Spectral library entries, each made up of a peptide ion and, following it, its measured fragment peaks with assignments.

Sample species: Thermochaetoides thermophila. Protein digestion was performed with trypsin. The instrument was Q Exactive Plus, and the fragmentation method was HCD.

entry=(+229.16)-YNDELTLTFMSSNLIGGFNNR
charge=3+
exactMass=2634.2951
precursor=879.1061
120.080 [36] <imm(F)>
173.460 [6]
173.470 [36]
175.118 [12] <y1>
187.144 [7] <int. LT-CO>
197.129 [11] <int. LT-H2O>
215.138 [6] <int. LT>
219.079 [4] <int. MS>
221.128 [4]
230.169 [8] <tag ion>
251.121 [4]
298.175 [22]
315.166 [4] <int. SNL>
386.176 [4] <y3-NH3>
393.234 [4] <b1>
397.356 [4]
402.197 [6] <int. SSNL>
403.203 [8] <y3>
469.245 [5]
474.235 [17]
483.242 [20]
530.777 [13]
533.240 [5] <y4-NH3>
550.273 [6] <y4>
567.303 [3]
572.296 [9]
580.804 [4]
581.302 [46]
590.307 [19]
607.295 [22] <y5>
622.302 [20] <b3>
630.390 [4]
640.840 [5]
647.291 [5] <y6-NH3>
654.835 [18]
664.315 [94] <y6>
676.389 [4]
701.410 [14]
733.407 [7]
736.945 [4]
750.944 [6]
751.344 [44] <b4>
767.485 [5]
777.399 [75] <y7>
782.942 [8]
807.483 [9]
816.460 [3]
834.813 [4]
836.441 [4]
839.485 [8]
846.469 [6]
852.169 [3]
852.496 [11]
857.840 [7]
858.174 [100]
864.022 [7]
864.429 [68] <b5>
873.836 [9]
890.483 [22] <y8>
903.518 [8]
921.450 [7]
929.955 [4]
930.454 [13]
947.464 [29] <b6-H2O>
959.551 [9]
961.539 [5]
965.475 [50] <b6>
987.501 [4] <y9-NH3>
1004.524 [21] <y9>
1017.567 [3]
1019.112 [3]
1034.531 [4]
1050.562 [5] <a7>
1060.546 [11] <b7-H2O>
1065.632 [5]
1072.635 [10]
1074.112 [4]
1074.620 [6]
1078.559 [28] <b7>
1091.555 [19] <y10>
1130.648 [4]
1135.584 [6]
1160.578 [4] <y11-H2O>
1161.592 [57] <b8-H2O>
1171.702 [6]
1178.588 [41] <y11>
1179.599 [49] <b8>
1200.692 [4]
1208.190 [4]
1208.695 [6]
1241.699 [5]
1285.746 [3]
1292.595 [8] <y12-NH3>
1308.661 [10] <b9-H2O>
1309.638 [22] <y12>
1326.673 [10] <b9>
1440.669 [4]
1456.691 [7] <y13>
1457.705 [17] <b10>
1557.744 [6] <y14>
END
Match confidence: 99%

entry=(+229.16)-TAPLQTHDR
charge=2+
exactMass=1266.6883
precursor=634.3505
110.071 [19] <imm(H)>
156.122 [6]
158.135 [5]
173.148 [9]
173.464 [35]
173.473 [13]
175.118 [55] <y1>
177.101 [8]
230.169 [48] <tag ion>
248.180 [81]
287.191 [5]
303.221 [6] <a1>
331.216 [22] <b1>
374.256 [6] <a2>
386.228 [7]
389.248 [7]
397.972 [5]
398.002 [5]
398.062 [5]
402.254 [21] <b2>
457.952 [5]
477.312 [6]
493.305 [12]
520.042 [5]
521.301 [72]
523.271 [9]
528.802 [5]
543.806 [5]
552.302 [5]
555.804 [6]
559.809 [11]
570.341 [13]
575.313 [6]
590.400 [7]
593.330 [9]
599.338 [6]
601.819 [6]
602.337 [100]
604.329 [14]
606.390 [19]
608.319 [6]
608.571 [18]
608.819 [9]
608.876 [6]
612.333 [21]
612.389 [7] <b4>
616.317 [8]
618.612 [7]
622.675 [6]
625.344 [25] <precursor-H2O²⁺>
625.836 [28] <precursor-NH3²⁺>
626.333 [30] <precursor-NH3²⁺ isotope>
628.015 [10]
628.355 [6]
639.340 [5]
676.360 [7]
692.334 [6] <int. PLQTHD>
702.900 [5]
709.354 [6]
723.896 [5]
740.448 [12] <b5>
741.440 [7]
749.193 [5]
749.421 [6]
749.682 [6]
752.938 [5]
753.187 [22]
753.439 [20]
754.181 [7]
771.924 [6]
819.902 [8]
820.397 [9]
840.982 [6]
841.490 [8] <b6>
849.419 [9] <y7-NH3>
856.379 [6]
863.456 [6]
866.446 [36] <y7>
872.871 [6]
905.065 [5]
910.416 [5]
921.456 [7]
937.481 [27] <y8>
951.202 [7]
951.538 [8]
952.877 [8]
972.532 [6]
977.506 [6]
999.570 [5]
1032.200 [6]
1038.524 [16]
1046.536 [7]
1047.526 [8]
1049.540 [10]
1093.580 [26] <b8>
1095.547 [5]
1097.378 [6]
1109.556 [12]
1110.562 [42]
1113.576 [57]
END
Match confidence: 98%

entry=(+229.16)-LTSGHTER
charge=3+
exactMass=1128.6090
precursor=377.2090
110.071 [100] <imm(H)>
110.075 [1]
112.087 [4] <imm(R-NH3)>
115.086 [3]
116.070 [3]
153.065 [2]
156.076 [1]
157.108 [1] <y1-H2O>
158.092 [6] <y1-NH3>
158.130 [3]
167.092 [5] <int. GH-CO>
171.638 [1]
173.470 [6]
175.118 [38] <y1>
175.156 [1]
178.061 [1]
185.092 [1]
188.159 [1]
195.087 [6] <int. GH>
199.107 [1]
203.102 [4] <int. TE-CO>
213.086 [2] <int. TE-H2O>
213.649 [3]
227.102 [3]
230.169 [40] <tag ion>
231.097 [6] <int. TE>
239.113 [2] <int. HT>
247.196 [2]
248.159 [3]
248.180 [12]
252.097 [1]
262.632 [13] <y4-H2O²⁺>
269.123 [2]
271.637 [14] <y4²⁺>
282.119 [1] <int. SGH>
282.629 [1]
286.150 [2] <y2-H2O>
287.134 [3] <y2-NH3>
291.143 [3] <y5-H2O²⁺>
300.147 [3] <y5²⁺>
304.160 [11] <y2>
313.242 [2]
314.133 [2]
315.258 [10] <a1>
326.144 [3]
330.269 [3]
334.658 [2] <y6-H2O²⁺>
342.249 [1]
343.253 [24] <b1>
343.663 [2] <y6²⁺>
344.740 [14]
349.212 [4]
356.226 [2]
358.264 [4]
361.182 [7]
362.534 [1]
363.210 [2] <b5²⁺>
368.155 [1] <int. HTE>
371.205 [8] <precursor-H2O³⁺>
385.180 [1] <y7-H2O²⁺>
386.259 [7]
387.195 [3] <y3-H2O>
387.290 [2]
388.182 [3] <y3-NH3>
393.190 [2]
394.188 [2] <y7²⁺>
400.274 [4]
404.728 [1] <b6-H2O²⁺>
405.208 [53] <y3>
415.192 [7]
416.261 [1]
416.305 [3] <a2>
426.290 [7] <b2-H2O>
430.284 [2]
444.300 [20] <b2>
459.310 [2]
478.256 [2] <b7²⁺>
487.306 [3]
503.338 [7] <a3>
513.322 [10] <b3-H2O>
522.232 [2]
524.256 [3] <y4-H2O>
530.344 [1]
531.332 [24] <b3>
533.354 [1]
542.267 [7] <y4>
542.346 [1]
544.326 [2]
558.342 [2]
560.359 [10] <a4>
570.344 [8] <b4-H2O>
581.276 [2] <y5-H2O>
587.350 [2]
588.354 [40] <b4>
599.288 [7] <y5>
619.284 [11]
668.310 [3] <y6-H2O>
686.321 [6] <y6>
769.358 [3] <y7-H2O>
787.367 [9] <y7>
END
Match confidence: 99%